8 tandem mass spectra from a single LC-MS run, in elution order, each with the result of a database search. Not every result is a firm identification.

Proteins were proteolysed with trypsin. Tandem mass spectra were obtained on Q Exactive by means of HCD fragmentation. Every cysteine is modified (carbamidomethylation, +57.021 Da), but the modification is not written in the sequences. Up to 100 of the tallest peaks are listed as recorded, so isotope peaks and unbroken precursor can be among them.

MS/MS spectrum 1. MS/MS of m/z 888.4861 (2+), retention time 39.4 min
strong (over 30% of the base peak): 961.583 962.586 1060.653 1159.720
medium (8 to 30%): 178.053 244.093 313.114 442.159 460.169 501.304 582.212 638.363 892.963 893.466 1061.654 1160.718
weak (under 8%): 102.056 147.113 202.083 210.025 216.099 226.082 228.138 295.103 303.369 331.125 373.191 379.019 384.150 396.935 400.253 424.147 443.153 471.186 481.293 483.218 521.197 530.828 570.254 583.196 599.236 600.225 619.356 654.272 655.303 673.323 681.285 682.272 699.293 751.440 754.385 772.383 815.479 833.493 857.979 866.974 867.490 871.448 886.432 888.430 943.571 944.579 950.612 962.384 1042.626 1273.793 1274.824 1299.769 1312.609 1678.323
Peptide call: ESN[Deamidated]ERVVPIIHTGPVK 65%; ESNERVVPIIHTGPVK isolated at M+1 20%
The extra dalton could be deamidation or an isotope peak.
Fragment ions (top candidate): 961.583 [y9], 1060.653 [y10], 962.586 [y9 isotope], 1159.720 [y11], 1061.654 [y10 isotope], 638.363 [y6], 501.304 [y5], 1160.718 [y11 isotope], 699.293 [b6-NH3], 400.253 [y4], 943.571 [y9-H2O], 751.440 [y7], 481.293 [y9 2+], 600.225 [b5-NH3], 944.579 [y9-H2O isotope], 619.356 [int. PIIHTG], 599.236 [b5-H2O], 147.113 [y1], 102.056 [a1], 530.828 [y10 2+]

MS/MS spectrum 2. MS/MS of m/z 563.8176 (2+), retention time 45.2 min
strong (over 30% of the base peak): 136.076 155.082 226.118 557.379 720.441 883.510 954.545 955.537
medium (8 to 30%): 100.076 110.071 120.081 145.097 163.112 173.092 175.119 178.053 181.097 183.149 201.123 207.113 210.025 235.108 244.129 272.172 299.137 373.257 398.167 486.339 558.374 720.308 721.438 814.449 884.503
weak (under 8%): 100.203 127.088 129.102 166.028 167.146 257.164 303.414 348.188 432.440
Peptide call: ATAYYALVVR 99%
Explained intensity: 71%
Bond coverage: 7 of 9
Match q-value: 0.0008
Termini: one end was not made by the enzyme
Fragment ions: 720.441 [y6], 883.510 [y7], 557.379 [y5], 954.545 [y8], 226.118 [b3-H2O], 136.076 [imm. Y], 155.082 [b2-H2O], 175.119 [y1], 486.339 [y4], 207.113 [int. AY-CO], 145.097 [a2], 173.092 [b2], 235.108 [int. AY], 373.257 [y3], 244.129 [b3], 257.164 [y2-NH3]

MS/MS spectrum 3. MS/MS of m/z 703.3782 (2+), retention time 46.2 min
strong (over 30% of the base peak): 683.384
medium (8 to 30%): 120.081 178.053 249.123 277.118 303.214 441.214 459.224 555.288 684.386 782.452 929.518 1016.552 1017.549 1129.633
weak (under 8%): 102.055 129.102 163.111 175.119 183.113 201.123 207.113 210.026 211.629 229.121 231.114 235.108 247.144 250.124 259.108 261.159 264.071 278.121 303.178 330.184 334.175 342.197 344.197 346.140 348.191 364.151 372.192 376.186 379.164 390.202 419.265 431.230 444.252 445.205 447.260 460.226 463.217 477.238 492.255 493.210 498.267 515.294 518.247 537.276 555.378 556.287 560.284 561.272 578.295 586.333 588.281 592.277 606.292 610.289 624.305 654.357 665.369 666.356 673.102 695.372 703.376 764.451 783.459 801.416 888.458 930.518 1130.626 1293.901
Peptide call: EFLSFVPAPDRK 99%
Explained intensity: 77%
Bond coverage: 8 of 11
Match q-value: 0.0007
Termini: one end was not made by the enzyme
Fragment ions: 683.384 [y6], 1016.552 [y9], 277.118 [b2], 249.123 [a2], 684.386 [y6 isotope], 782.452 [y7], 929.518 [y8], 1129.633 [y10], 459.224 [b4-H2O], 120.081 [imm. F], 1017.549 [y9 isotope], 303.214 [y2], 259.108 [b2-H2O], 515.294 [y4], 372.192 [b3-H2O], 330.184 [int. FLS-H2O], 783.459 [y7 isotope], 390.202 [b3], 235.108 [int. SF], 930.518 [y8 isotope], 348.191 [int. FLS], 606.292 [b5-H2O], 666.356 [y6-NH3], 537.276 [int. PAPDR], 477.238 [b4], 201.123 [int. LS], 665.369 [y6-H2O], 586.333 [y5], 498.267 [y4-NH3], 278.121 [b2 isotope], 703.376 [precursor 2+], 342.197 [y6 2+], 334.175 [int. SFV], 447.260 [int. LSFV], 183.113 [int. LS-H2O], 207.113 [int. SF-CO], 431.230 [int. SFVP], 261.159 [int. FL], 460.226 [b4-H2O isotope], 624.305 [b5], 764.451 [y7-H2O], 247.144 [int. FV], 344.197 [int. FVP], 250.124 [a2 isotope], 102.055 [a1], 129.102 [y1-H2O]

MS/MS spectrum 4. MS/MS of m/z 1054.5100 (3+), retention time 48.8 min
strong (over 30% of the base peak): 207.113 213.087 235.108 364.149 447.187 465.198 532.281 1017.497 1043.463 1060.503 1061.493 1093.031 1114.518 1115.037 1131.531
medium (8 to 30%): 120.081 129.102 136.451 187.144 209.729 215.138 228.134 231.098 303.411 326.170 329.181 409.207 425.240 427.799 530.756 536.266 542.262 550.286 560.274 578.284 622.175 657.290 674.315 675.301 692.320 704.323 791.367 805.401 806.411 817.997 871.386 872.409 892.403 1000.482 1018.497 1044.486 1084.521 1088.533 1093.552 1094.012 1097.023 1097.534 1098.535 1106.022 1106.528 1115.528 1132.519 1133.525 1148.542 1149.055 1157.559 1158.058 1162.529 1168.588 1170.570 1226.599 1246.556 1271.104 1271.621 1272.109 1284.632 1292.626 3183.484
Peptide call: SFETLNIEPDIVKTEQADAPATSGDNNR[Deamidated]K 85%
Explained intensity: 58%
Bond coverage: 13 of 28
Fragment ions: 207.113 [a2], 1060.503 [y10], 235.108 [b2], 447.187 [b4-H2O], 1114.518 [y11-NH3], 465.198 [b4], 1131.531 [y11], 532.281 [y4], 1043.463 [y10-NH3], 364.149 [b3], 213.087 [int. PD], 805.401 [b7], 675.301 [b6-NH3], 560.274 [b5-H2O], 892.403 [y8], 228.134 [int. LN], 1292.626 [y24 2+], 1106.528 [y21-NH3 2+ isotope], 1246.556 [y12], 1226.599 [y23-H2O 2+], 1106.022 [y21-NH3 2+], 674.315 [b6-H2O], 425.240 [int. PDIV], 1115.528 [y11-NH3 isotope], 530.756 [y10 2+], 1170.570 [y22-NH3 2+], 120.081 [imm. F], 326.170 [int. PDI], 704.323 [y6], 791.367 [y7], 806.411 [b7 isotope], 692.320 [b6], 129.102 [y1-H2O], 187.144 [int. TL-CO], 550.286 [a5], 231.098 [int. ET], 215.138 [int. TL], 578.284 [b5], 329.181 [int. TLN]

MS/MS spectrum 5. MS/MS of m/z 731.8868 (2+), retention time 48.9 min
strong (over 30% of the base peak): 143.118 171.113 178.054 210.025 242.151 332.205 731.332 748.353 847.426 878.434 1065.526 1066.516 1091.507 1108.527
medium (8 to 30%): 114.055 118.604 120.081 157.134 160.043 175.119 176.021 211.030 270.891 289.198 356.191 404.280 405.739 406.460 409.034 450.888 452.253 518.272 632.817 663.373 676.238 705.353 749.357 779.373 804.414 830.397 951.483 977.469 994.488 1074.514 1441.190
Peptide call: GIAINFVTEADR[Deamidated]R 90%
Explained intensity: 44%
Bond coverage: 9 of 12
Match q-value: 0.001
Fragment ions: 242.151 [b3], 171.113 [b2], 748.353 [y6], 847.426 [y7], 1091.507 [y9-NH3], 143.118 [a2], 1108.527 [y9], 332.205 [y2], 175.119 [y1], 994.488 [y8], 830.397 [y7-NH3], 749.357 [y6 isotope], 452.253 [b5-NH3], 977.469 [y8-NH3], 120.081 [imm. F], 518.272 [y4]

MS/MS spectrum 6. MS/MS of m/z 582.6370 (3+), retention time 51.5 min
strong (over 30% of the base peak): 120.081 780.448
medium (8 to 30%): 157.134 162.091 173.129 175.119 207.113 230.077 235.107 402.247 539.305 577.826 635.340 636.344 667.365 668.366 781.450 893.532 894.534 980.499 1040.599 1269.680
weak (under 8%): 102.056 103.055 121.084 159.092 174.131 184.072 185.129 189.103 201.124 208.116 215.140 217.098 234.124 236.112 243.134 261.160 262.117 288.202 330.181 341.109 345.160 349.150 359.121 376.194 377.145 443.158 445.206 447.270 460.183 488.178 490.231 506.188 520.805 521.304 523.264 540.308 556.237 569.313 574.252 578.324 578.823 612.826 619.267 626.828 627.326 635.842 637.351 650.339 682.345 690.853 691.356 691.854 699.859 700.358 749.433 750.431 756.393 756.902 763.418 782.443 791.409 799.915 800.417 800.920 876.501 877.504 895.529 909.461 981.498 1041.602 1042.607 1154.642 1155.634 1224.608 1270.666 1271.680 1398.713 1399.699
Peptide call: FSLEN[Deamidated]NFLLQHNIR 98%
Explained intensity: 82%
Bond coverage: 13 of 13
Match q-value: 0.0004
Fragment ions: 120.081 [imm. F], 780.448 [y6], 667.365 [y5], 207.113 [a2], 539.305 [y4], 893.532 [y7], 173.129 [int. SL-CO], 1040.599 [y8], 781.450 [y6 isotope], 235.107 [b2], 635.340 [y10 2+], 636.344 [y10 2+ 2nd isotope], 894.534 [y7 isotope], 230.077 [int. N[Deamidated]N], 175.119 [y1], 402.247 [y3], 668.366 [y5 isotope], 577.826 [y9 2+], 1269.680 [y10], 377.145 [int. N[Deamidated]NF], 635.842 [y10 2+ isotope], 691.356 [y11-H2O 2+ isotope], 1041.602 [y8 isotope], 121.084 [imm. F isotope], 699.859 [y11 2+], 700.358 [y11 2+ isotope], 578.324 [y9 2+ isotope], 341.109 [int. EN[Deamidated]N-H2O], 201.124 [int. SL], 520.805 [y8 2+], 330.181 [b3-H2O], 540.308 [y4 isotope], 690.853 [y11-H2O 2+], 215.140 [int. LE-CO], 217.098 [b2-H2O], 243.134 [int. LE], 288.202 [y2], 650.339 [y5-NH3], 800.417 [y13 2+ isotope], 763.418 [y6-NH3], 447.270 [y7 2+], 1154.642 [y9], 490.231 [int. N[Deamidated]NFL], 578.823 [y9 2+ 2nd isotope], 791.409 [y13-NH3 2+], 574.252 [b5-H2O], 261.160 [int. FL], 208.116 [a2 isotope], 799.915 [y13 2+], 359.121 [int. EN[Deamidated]N], 691.854 [y11-H2O 2+ 2nd isotope], 1042.607 [y8 2nd isotope], 876.501 [y7-NH3], 521.304 [y8 2+ isotope], 262.117 [int. NF], 627.326 [y10-NH3 2+ isotope], 236.112 [b2 isotope], 569.313 [y9-NH3 2+], 1398.713 [y11], 506.188 [int. EN[Deamidated]NF], 102.056 [imm. E], 895.529 [y7 2nd isotope], 234.124 [int. NF-CO], 626.828 [y10-NH3 2+], 800.920 [y13 2+ 2nd isotope], 174.131 [int. SL-CO isotope], 877.504 [y7-NH3 isotope]

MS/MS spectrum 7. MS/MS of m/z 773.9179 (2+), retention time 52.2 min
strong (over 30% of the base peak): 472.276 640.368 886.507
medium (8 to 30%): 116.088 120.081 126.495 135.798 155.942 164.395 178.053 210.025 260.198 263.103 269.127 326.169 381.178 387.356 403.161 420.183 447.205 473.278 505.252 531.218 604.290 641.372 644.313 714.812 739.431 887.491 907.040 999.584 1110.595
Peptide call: FDRQ[Deamidated]IFVPAPDIK 90%
Explained intensity: 65%
Bond coverage: 7 of 12
Fragment ions: 640.368 [y6], 472.276 [y4], 886.507 [y8], 120.081 [imm. F], 999.584 [y9], 260.198 [y2], 263.103 [b2], 641.372 [y6 isotope], 473.278 [y4 isotope], 531.218 [b4-NH3], 381.178 [int. PAPD], 326.169 [int. PDI], 739.431 [y7], 644.313 [b11 2+]

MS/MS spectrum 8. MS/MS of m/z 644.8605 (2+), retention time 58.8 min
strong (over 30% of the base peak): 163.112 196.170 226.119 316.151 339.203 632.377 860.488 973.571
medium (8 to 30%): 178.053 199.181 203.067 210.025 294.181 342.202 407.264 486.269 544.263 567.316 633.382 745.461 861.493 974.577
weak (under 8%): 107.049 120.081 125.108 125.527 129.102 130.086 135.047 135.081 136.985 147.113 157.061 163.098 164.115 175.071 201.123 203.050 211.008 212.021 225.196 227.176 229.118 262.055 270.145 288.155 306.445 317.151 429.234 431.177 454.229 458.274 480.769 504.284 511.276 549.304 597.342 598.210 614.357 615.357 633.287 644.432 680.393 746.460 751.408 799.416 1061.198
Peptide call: SDIIDIPQLFK 99%
Explained intensity: 68%
Bond coverage: 8 of 10
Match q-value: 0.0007
Termini: one end was not made by the enzyme
Fragment ions: 632.377 [y5], 860.488 [y7], 316.151 [b3], 973.571 [y8], 226.119 [int. PQ], 339.203 [int. IPQ], 745.461 [y6], 203.067 [b2], 633.382 [y5 isotope], 199.181 [int. II-CO], 407.264 [y3], 974.577 [y8 isotope], 861.493 [y7 isotope], 486.269 [int. PQLF], 544.263 [b5], 342.202 [int. DII], 294.181 [y2], 175.071 [a2], 288.155 [a3], 201.123 [int. DI-CO], 454.229 [int. DIPQ], 229.118 [int. DI], 746.460 [y6 isotope], 147.113 [y1], 130.086 [y1-NH3], 317.151 [b3 isotope], 429.234 [b4], 120.081 [imm. F], 227.176 [int. II], 129.102 [y1-H2O]